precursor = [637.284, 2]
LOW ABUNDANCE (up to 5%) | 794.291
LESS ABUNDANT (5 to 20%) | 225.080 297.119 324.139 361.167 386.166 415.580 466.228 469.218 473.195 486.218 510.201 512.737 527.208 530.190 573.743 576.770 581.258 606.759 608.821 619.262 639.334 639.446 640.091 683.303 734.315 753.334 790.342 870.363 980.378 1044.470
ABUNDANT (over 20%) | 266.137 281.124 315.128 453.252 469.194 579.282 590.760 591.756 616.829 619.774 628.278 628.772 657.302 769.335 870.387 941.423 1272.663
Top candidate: GSSTATSTDFDGK
Posterior probability: 90%
Molecular formula: C51H80N14O24; Theoretical neutral mass: 1272.5470 Da; Share of listed intensity explained: 37%; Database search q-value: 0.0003
Peak annotations: y7 (769.335), y9 (941.423), p-H2O 2+ (628.278), y8 (870.387), p-NH3 2+ (628.772), b4-H2O (315.128), y5 (581.258), b5-H2O (386.166), y10-H2O 2+ (512.737), y4 (466.228)

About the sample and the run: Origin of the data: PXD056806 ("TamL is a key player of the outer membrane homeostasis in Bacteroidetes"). The sample was taken from Flavobacterium johnsoniae. Sample details: medium: CYE medium. Proteins were proteolysed with trypsin. Instrument = timsTOF Pro.